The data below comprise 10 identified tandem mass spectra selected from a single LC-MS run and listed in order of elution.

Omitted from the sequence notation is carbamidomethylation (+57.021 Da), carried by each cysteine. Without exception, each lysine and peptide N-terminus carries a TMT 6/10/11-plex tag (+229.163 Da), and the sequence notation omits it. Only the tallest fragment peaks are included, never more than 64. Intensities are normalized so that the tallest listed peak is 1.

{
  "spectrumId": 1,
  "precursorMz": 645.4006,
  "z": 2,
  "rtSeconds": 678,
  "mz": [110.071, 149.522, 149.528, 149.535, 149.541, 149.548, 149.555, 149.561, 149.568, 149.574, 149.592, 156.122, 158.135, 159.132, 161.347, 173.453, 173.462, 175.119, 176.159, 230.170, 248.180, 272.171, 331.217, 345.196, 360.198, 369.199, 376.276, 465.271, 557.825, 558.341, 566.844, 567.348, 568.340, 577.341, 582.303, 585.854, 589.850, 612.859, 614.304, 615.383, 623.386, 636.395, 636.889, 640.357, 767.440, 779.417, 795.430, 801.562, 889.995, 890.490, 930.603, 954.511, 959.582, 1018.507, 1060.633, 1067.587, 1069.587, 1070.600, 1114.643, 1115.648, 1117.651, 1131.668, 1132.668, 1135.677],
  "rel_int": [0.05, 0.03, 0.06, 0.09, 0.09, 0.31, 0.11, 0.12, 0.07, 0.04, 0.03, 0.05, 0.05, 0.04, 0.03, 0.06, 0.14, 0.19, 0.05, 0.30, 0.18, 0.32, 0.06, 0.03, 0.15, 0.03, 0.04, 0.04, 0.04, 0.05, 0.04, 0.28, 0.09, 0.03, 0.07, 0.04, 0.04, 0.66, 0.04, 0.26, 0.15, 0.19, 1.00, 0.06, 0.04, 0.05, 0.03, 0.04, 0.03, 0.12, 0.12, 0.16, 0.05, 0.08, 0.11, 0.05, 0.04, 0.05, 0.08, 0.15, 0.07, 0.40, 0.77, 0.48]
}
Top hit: TLKEQGR
Confidence: 85%
Measured neutral mass: 1288.787 Da
Peak labels: 636.889 [precursor-NH3^2+], 230.170 [tag ion], 175.119 [y1], 636.395 [precursor-H2O^2+], 360.198 [y3], 930.603 [b4], 331.217 [b1], 959.582 [y6], 558.341 [b6^2+], 801.562 [b3]

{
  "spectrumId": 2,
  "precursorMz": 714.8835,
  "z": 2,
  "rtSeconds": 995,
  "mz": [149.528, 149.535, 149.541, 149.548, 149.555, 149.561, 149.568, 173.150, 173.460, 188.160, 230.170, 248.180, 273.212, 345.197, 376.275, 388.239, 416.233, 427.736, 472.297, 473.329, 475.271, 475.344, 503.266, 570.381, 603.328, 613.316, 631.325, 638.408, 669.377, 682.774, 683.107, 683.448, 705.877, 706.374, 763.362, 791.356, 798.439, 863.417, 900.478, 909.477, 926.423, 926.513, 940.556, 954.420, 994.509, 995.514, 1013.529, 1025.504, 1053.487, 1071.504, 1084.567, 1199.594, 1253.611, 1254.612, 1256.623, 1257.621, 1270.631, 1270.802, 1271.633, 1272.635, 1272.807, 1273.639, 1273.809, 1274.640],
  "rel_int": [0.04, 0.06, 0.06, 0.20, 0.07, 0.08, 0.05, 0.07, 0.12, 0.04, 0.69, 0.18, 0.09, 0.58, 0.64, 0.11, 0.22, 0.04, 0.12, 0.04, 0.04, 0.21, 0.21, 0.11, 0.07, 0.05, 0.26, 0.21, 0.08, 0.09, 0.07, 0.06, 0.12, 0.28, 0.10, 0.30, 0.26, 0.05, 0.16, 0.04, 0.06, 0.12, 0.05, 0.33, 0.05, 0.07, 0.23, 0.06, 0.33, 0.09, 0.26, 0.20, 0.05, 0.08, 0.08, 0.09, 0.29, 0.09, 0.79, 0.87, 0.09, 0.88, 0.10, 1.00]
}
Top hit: DASQCYVK
Confidence: 99%
Measured neutral mass: 1427.752 Da
Peak labels: 230.170 [tag ion], 376.275 [y1], 345.197 [b1], 1053.487 [b7], 954.420 [b6], 791.356 [b5], 706.374 [precursor-NH3^2+], 631.325 [b4], 798.439 [y4], 1084.567 [y7], 1013.529 [y6], 416.233 [b2], 638.408 [y3], 503.266 [b3], 475.344 [y2], 705.877 [precursor-H2O^2+], 388.239 [a2], 763.362 [a5], 995.514 [y6-H2O], 603.328 [a4], 926.423 [a6], 613.316 [b4-H2O], 909.477 [y5-NH3], 475.271 [a3]

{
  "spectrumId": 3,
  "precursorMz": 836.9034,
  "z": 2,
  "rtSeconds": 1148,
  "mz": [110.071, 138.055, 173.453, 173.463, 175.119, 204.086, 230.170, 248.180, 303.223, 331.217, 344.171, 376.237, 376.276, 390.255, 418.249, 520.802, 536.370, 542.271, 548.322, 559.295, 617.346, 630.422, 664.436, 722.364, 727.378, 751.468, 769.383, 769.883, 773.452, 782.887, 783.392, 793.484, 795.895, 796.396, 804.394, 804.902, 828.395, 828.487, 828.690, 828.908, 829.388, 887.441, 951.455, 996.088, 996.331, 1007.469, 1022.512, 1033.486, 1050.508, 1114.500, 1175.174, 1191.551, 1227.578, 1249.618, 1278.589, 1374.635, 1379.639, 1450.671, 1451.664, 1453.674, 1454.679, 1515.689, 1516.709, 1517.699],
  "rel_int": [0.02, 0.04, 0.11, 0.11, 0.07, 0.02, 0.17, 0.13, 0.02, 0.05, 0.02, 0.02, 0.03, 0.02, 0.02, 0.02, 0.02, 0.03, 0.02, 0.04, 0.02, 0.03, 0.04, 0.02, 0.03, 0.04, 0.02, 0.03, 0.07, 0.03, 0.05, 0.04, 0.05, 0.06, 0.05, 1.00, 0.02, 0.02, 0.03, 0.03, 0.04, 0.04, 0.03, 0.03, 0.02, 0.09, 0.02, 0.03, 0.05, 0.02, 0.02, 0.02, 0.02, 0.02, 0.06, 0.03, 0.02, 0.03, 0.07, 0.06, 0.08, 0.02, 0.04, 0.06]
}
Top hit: TSGTM[Oxidation]NNYPTWR
Confidence: 90%
Measured neutral mass: 1671.792 Da
Peak labels: 804.902 [precursor-CH4SO^2+], 230.170 [tag ion], 175.119 [y1], 1278.589 [y11-CH4SO], 1050.508 [b8-CH4SO], 331.217 [b1], 887.441 [b7-CH4SO], 559.295 [y4], 542.271 [y4-NH3], 1033.486 [y8-CH4SO], 1114.500 [b8], 828.395 [precursor-NH3^2+], 1191.551 [y10-CH4SO], 344.171 [y2-NH3], 390.255 [a2], 303.223 [a1], 722.364 [y5], 418.249 [b2]

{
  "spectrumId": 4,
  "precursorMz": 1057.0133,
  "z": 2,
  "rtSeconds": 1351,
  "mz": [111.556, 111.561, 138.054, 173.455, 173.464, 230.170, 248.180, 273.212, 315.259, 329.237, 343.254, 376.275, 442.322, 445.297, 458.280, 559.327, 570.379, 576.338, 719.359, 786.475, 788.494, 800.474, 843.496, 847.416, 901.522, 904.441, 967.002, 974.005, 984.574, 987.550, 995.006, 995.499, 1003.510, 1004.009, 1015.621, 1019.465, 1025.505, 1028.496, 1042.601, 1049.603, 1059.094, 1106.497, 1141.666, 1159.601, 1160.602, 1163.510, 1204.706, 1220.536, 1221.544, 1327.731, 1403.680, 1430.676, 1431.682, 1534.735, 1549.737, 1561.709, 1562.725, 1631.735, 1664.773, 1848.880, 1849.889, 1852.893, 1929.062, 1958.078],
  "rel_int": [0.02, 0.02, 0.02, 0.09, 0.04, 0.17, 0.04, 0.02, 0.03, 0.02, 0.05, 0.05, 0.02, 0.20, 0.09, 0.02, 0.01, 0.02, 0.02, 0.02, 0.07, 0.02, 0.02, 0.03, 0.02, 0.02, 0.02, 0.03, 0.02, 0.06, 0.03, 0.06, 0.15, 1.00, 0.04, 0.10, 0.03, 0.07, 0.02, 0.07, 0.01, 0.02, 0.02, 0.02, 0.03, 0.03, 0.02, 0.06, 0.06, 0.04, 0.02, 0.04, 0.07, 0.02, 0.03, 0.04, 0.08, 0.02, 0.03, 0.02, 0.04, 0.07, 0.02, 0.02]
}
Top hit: IDTCQGDSGGPLM[Oxidation]CK
Confidence: 99%
Measured neutral mass: 2112.012 Da
Peak labels: 230.170 [tag ion], 1019.465 [b7], 458.280 [b2], 1431.682 [b12 iso1], 1221.544 [b10 iso1], 1220.536 [b10], 376.275 [y1], 343.254 [b1], 1430.676 [b12], 315.259 [a1], 847.416 [b5], 1163.510 [b9], 719.359 [b4], 559.327 [b3], 1106.497 [b8], 904.441 [b6]

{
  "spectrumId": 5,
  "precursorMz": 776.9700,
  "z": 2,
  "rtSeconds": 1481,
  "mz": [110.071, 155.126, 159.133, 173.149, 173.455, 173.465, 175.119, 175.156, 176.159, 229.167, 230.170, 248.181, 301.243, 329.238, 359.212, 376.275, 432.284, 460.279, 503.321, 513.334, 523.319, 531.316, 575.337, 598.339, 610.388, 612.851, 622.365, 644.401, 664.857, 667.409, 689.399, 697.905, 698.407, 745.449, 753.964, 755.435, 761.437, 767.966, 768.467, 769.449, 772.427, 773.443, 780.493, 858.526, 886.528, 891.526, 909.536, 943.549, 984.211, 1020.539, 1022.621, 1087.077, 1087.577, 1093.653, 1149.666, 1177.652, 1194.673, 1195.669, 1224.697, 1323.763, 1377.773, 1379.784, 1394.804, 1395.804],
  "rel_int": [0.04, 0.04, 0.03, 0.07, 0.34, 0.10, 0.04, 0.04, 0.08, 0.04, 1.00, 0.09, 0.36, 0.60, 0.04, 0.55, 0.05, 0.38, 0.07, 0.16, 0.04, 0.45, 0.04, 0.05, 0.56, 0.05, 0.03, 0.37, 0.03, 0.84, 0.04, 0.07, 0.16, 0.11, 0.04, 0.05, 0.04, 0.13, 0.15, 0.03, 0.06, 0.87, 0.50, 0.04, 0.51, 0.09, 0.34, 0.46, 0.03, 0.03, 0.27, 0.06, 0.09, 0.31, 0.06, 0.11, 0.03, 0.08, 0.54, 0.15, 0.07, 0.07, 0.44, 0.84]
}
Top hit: VMALELGPHK
Confidence: 99%
Measured neutral mass: 1551.925 Da
Peak labels: 230.170 [tag ion], 773.443 [b5], 667.409 [y4], 329.238 [b1], 610.388 [y3], 376.275 [y1], 1224.697 [y9], 886.528 [b6], 780.493 [y5], 943.549 [b7], 531.316 [b3], 460.279 [b2], 644.401 [b4], 301.243 [a1], 909.536 [y6], 1093.653 [y8], 1022.621 [y7], 513.334 [y2], 768.467 [precursor-H2O^2+ iso1], 767.966 [precursor-H2O^2+], 1177.652 [b9], 745.449 [a5], 891.526 [y6-H2O], 503.321 [a3], 1149.666 [a9], 755.435 [b5-H2O], 612.851 [y9^2+], 432.284 [a2], 110.071 [imm. H]

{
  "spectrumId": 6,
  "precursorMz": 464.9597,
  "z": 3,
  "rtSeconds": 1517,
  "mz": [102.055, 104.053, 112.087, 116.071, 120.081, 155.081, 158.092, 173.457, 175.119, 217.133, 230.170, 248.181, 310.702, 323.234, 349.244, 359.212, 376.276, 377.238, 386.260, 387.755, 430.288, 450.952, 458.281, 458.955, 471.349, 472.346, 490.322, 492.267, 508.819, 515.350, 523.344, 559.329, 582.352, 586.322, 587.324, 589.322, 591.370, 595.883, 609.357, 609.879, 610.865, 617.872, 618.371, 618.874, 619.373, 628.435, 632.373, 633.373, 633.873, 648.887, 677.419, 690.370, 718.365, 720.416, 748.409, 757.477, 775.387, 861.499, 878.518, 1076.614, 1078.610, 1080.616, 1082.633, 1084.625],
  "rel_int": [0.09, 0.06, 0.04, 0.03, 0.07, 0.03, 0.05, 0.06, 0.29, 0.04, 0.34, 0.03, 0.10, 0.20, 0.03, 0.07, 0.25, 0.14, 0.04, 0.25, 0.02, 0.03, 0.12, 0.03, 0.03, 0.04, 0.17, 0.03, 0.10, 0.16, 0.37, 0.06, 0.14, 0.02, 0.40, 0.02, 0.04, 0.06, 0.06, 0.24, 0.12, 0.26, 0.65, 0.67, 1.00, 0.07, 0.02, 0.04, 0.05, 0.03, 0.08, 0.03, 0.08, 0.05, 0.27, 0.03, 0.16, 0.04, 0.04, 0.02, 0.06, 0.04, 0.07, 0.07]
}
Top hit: FLEELKR
Confidence: 95%
Measured neutral mass: 1391.857 Da
Peak labels: 230.170 [tag ion], 175.119 [y1], 748.409 [b4], 387.755 [y4^2+], 609.879 [b6^2+], 323.234 [y3^2+], 490.322 [b2], 515.350 [y2-NH3], 377.238 [b1], 508.819 [y6^2+], 102.055 [imm. E], 628.435 [y3-NH3], 120.081 [imm. F], 158.092 [y1-NH3], 720.416 [a4], 591.370 [a3], 861.499 [b5], 112.087 [imm. R-NH3], 757.477 [y4-NH3], 458.955 [precursor-H2O^3+], 349.244 [a1]
Likely interfering peptide: EVEMGPFK (3+, m/z 465.60): 376.276 [y1], 458.281 [b2], 523.344 [y2], 587.324 [b3], 677.419 [y4], 718.365 [b4], 775.387 [b5]

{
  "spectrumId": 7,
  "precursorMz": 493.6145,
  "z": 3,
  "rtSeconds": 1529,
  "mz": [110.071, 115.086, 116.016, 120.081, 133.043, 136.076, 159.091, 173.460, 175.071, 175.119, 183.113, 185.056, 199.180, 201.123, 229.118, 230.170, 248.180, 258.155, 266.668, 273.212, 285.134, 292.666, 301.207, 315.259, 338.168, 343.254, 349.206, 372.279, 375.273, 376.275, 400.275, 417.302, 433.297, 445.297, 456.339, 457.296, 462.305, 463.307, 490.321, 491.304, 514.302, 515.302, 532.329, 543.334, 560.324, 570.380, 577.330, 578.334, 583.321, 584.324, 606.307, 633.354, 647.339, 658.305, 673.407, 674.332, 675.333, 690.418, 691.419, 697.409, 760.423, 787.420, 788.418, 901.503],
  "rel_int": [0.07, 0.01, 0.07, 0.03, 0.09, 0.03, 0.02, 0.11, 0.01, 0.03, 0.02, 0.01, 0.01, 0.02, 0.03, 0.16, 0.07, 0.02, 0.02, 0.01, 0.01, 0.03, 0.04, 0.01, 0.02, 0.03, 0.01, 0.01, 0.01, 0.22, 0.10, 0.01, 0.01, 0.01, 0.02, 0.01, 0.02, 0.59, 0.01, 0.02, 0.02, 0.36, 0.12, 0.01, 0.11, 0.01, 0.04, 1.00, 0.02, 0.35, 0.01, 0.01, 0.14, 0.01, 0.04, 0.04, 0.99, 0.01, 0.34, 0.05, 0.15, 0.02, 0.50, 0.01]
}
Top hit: AVDCLLDSK
Confidence: 99%
Measured neutral mass: 1477.822 Da
Peak labels: 578.334 [y3], 675.333 [b4], 463.307 [y2], 788.418 [b5], 515.302 [b3], 691.419 [y4], 376.275 [y1], 230.170 [tag ion], 760.423 [a5], 647.339 [a4], 560.324 [y3-H2O], 400.275 [b2], 133.043 [imm. C(cam)], 673.407 [y4-H2O], 301.207 [b1], 229.118 [internal-LD], 201.123 [internal-LD-CO], 273.212 [a1], 901.503 [b6], 372.279 [a2], 445.297 [y2-H2O]

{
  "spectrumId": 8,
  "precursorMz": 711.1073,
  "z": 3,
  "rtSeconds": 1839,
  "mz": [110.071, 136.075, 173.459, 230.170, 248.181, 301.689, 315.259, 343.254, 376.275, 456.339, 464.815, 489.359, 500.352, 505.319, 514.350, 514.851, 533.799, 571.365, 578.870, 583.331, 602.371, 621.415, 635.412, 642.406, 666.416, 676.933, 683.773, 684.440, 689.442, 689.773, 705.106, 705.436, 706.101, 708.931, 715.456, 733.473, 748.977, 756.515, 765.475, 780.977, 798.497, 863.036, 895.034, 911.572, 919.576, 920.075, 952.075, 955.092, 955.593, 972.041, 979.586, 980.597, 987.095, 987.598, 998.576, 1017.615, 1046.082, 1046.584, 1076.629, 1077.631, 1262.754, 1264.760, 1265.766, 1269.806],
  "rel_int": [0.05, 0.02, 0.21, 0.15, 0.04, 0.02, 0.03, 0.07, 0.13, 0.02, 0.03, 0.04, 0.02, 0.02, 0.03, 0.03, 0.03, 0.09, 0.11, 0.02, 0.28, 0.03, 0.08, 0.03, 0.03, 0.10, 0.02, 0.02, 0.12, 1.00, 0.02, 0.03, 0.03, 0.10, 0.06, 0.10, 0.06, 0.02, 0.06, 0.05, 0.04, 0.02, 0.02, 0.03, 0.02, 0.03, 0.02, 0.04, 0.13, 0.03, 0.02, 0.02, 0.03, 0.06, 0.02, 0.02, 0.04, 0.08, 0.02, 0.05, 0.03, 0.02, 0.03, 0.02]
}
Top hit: LLDKVELM[Oxidation]LPEK
Confidence: 99%
Measured neutral mass: 2130.300 Da
Peak labels: 689.773 [precursor-CH4SO^3+], 602.371 [y3], 230.170 [tag ion], 376.275 [y1], 578.870 [b6^2+], 708.931 [b8^2+], 571.365 [b3], 635.412 [b7^2+], 343.254 [b1], 748.977 [y9-CH4SO^2+], 715.456 [y4], 765.475 [b9^2+], 780.977 [y9^2+], 798.497 [y5-CH4SO], 911.572 [y6-CH4SO], 705.436 [precursor-NH3^3+], 514.851 [b5^2+ iso1], 514.350 [b5^2+], 315.259 [a1], 464.815 [b4^2+], 505.319 [y2], 863.036 [y11-CH4SO^2+], 705.106 [precursor-H2O^3+], 301.689 [y3^2+], 456.339 [b2], 895.034 [y11^2+]

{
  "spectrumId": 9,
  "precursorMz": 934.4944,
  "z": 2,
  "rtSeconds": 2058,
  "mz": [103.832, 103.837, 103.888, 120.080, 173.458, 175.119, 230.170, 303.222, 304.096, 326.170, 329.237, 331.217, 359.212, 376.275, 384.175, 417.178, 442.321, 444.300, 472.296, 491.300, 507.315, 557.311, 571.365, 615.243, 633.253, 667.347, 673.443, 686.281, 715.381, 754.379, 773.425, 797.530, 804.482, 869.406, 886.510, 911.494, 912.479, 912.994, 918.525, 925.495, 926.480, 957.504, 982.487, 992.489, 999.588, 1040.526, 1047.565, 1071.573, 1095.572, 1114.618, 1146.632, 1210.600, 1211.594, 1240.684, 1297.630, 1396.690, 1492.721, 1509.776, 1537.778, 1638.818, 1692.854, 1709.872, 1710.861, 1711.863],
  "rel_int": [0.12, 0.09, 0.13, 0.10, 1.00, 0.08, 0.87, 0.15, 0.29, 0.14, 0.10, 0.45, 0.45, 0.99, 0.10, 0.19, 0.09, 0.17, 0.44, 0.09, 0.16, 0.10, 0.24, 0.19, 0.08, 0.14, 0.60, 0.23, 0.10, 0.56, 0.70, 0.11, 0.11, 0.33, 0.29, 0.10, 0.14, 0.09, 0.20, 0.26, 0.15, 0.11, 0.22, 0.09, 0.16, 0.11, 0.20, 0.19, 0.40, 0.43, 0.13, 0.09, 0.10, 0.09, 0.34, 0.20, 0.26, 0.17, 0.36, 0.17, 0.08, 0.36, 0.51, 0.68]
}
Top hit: EIVSDLIDSCMK
Confidence: 90%
Measured neutral mass: 1866.974 Da
Peak labels: 376.275 [y1], 230.170 [tag ion], 773.425 [b5], 754.379 [y4], 331.217 [a1], 359.212 [b1], 472.296 [b2], 1114.618 [b8], 1095.572 [y7], 1297.630 [y9], 869.406 [y5], 886.510 [b6], 1492.721 [b11], 925.495 [precursor-H2O^2+], 571.365 [b3], 982.487 [y6], 1396.690 [y10], 444.300 [a2], 1509.776 [y11], 999.588 [b7], 507.315 [y2], 667.347 [y3], 1211.594 [y8 iso1], 1210.600 [y8]

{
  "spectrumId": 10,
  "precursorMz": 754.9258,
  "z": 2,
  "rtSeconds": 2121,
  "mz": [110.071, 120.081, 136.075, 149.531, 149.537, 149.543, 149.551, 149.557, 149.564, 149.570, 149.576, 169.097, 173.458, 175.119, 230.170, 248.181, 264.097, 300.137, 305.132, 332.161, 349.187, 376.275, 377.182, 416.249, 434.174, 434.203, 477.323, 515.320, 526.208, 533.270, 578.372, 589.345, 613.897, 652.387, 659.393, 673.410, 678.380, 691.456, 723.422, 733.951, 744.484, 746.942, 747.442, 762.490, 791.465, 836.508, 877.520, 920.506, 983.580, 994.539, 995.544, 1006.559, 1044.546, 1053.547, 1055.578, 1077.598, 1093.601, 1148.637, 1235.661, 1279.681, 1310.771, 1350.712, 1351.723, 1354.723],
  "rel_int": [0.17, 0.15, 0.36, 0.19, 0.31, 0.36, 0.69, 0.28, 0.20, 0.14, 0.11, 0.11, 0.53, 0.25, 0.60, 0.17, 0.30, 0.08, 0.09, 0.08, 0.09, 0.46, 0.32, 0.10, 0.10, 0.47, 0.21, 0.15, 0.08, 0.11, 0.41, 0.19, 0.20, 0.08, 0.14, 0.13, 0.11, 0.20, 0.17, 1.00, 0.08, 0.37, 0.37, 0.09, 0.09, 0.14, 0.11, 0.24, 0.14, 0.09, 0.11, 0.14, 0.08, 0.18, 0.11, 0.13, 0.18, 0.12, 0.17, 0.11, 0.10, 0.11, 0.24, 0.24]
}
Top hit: WVYLEPIFGR
Confidence: 90%
Measured neutral mass: 1507.837 Da
Peak labels: 230.170 [tag ion], 136.075 [imm. Y], 175.119 [y1], 920.506 [b5], 589.345 [y5], 1093.601 [y9], 120.081 [imm. F], 515.320 [b2], 678.380 [b3], 416.249 [b1], 791.465 [b4], 994.539 [y8]

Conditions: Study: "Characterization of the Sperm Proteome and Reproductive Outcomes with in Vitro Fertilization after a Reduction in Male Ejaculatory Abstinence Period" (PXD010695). This one is from Homo sapiens. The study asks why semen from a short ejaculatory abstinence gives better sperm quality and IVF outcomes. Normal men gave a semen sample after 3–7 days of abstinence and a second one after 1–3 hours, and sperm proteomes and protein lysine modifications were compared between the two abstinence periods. Sample details: material: sperm from semen; clinical group: normal. Proteins were subjected to digestion with trypsin. Measured on Orbitrap Fusion (HCD).